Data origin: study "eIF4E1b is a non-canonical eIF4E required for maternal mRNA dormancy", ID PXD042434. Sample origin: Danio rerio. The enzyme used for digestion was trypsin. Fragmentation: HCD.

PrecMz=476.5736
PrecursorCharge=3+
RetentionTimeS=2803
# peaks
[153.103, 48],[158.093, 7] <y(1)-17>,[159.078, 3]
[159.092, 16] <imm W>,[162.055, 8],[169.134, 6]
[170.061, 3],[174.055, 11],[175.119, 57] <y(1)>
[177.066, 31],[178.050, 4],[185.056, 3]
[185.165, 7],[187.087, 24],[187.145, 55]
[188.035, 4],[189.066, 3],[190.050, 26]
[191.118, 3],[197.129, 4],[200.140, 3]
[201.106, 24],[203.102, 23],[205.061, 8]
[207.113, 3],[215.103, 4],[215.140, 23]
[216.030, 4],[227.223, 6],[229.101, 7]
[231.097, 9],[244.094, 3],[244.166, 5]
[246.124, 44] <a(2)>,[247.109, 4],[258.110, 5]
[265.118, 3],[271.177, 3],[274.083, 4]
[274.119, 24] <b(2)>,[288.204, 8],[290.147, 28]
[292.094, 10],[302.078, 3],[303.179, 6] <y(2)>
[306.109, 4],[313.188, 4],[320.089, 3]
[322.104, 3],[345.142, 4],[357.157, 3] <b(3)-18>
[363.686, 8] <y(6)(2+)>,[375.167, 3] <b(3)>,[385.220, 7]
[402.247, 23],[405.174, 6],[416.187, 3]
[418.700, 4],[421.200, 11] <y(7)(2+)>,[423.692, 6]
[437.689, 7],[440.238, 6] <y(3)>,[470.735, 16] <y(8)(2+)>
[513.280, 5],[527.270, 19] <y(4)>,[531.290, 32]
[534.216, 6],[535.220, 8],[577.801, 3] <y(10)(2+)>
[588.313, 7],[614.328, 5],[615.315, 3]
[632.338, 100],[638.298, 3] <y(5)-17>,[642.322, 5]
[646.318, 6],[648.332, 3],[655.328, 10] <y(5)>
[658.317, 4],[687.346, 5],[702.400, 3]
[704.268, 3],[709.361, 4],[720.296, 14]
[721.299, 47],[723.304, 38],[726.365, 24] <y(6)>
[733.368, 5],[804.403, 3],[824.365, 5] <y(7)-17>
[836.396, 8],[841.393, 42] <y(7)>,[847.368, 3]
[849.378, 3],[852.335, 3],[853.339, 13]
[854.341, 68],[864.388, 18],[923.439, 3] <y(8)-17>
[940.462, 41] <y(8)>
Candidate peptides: {"SWTIVDAQSHQR": "99%"}
Modified residues: none | Elemental formula: C61H94N20O20 | Calculated mass: 1426.6953 Da | Precursor mass error: +2.5 ppm